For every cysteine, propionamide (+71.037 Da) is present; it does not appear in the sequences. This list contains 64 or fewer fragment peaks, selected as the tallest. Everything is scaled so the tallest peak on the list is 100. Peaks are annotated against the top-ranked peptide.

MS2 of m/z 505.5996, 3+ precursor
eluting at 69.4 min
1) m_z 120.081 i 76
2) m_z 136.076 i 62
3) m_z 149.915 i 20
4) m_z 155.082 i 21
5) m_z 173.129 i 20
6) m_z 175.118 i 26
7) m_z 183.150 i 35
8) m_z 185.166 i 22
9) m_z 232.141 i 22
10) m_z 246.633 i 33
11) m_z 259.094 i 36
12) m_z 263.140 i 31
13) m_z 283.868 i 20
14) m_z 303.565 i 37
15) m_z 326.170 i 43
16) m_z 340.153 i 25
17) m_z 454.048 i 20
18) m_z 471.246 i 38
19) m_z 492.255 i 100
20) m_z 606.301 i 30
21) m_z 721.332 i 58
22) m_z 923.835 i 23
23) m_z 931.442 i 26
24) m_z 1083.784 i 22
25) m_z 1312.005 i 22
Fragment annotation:
- y(1), 175.118
- y(2), 232.141
- y(4), 492.255
- y(4)^2, 246.633
- y(5), 606.301
- y(6), 721.332
- b(2), 259.094
- b(4), 471.246
- b(3)-18, 340.153
- int PLD, 326.170
- immonium Y, 136.076
Best hit: EEVLLPLDNPYGR 0.99
Theoretical neutral mass: 1513.7777 Da | Mass error: -0.5 ppm | Intensity explained: 54% | Source protein: Uricase (UOX, Q3MHG7) | Protein's organism: Bos taurus | Order not fixed by the main ion series: V3-L4, L5-L7, P10-Y11

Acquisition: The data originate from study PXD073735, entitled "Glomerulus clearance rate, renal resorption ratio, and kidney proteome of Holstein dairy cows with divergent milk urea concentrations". The material is from Bos taurus. Proteins were cut into peptides with trypsin. The peptides were measured on Q Exactive HF.